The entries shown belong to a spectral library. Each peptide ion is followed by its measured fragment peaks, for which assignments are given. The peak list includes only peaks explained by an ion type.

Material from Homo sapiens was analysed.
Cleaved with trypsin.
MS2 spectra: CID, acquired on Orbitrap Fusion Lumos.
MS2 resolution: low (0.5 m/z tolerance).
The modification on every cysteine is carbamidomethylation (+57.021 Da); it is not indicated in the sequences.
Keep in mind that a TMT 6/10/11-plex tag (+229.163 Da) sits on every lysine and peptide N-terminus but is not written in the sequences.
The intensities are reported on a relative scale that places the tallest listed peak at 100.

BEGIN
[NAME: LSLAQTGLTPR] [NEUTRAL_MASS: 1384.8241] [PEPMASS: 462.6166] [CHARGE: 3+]
|ProductMz|I(rel)|annotation|
|:---|:---|:---|
|322.79|3|y(6)++|
|371.80|4|b(5)++|
|373.27|5|y(3)+|
|422.37|13|y(8)++ or b(6)++|
|441.92|10|b(7)-H2O++|
|450.98|100|b(7)++|
|456.69|52|prec-H2O+++|
|486.33|5|y(4)+|
|507.35|6|b(8)++|
|543.39|12|y(5)+ or b(3)+|
|557.95|3|b(9)++|
|614.42|4|b(4)+|
|644.44|5|y(6)+|
|742.52|3|b(5)+|
END
Confidence: 0.99